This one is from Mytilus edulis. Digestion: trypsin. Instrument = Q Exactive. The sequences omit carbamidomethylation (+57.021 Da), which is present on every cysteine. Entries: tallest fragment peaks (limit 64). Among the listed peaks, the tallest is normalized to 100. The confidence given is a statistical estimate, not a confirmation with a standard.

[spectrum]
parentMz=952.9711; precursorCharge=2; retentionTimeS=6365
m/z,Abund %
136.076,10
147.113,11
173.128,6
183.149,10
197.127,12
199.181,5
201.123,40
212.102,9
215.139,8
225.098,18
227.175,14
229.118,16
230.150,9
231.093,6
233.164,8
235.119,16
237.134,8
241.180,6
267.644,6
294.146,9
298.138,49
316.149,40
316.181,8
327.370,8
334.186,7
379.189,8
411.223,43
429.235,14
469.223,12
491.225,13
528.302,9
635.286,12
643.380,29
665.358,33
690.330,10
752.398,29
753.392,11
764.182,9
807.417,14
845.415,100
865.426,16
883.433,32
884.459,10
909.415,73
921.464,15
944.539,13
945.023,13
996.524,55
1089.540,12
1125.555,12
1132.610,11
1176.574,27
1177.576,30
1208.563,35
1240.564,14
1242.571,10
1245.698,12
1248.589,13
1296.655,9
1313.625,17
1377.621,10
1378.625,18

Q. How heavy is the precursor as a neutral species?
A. 1903.928 Da = 2 × (m/z − 1.00728).

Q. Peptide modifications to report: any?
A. Yep: oxidation on M16.

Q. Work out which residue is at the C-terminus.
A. Lysine, written K.

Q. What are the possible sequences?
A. DLSLVHSMIPLGSCTM[Oxidation]K (prob. 99%)

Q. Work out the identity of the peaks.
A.
147.113 y1
294.146 y2
909.415 y8
1240.564 y11
1377.621 y12
229.118 b2
316.149 b3
429.235 b4
528.302 b5
665.358 b6
752.398 b7
883.433 b8
996.524 b9
230.150 y2-CH4SO
491.225 y4-CH4SO
845.415 y8-CH4SO
1089.540 y10-CH4SO
1176.574 y11-CH4SO
1313.625 y12-CH4SO
298.138 b3-H2O
411.223 b4-H2O
865.426 b8-H2O
201.123 a2
225.098 HS internal
237.134 VH internal
469.223 HSMI internal
1177.576 y11-CH4SO 13C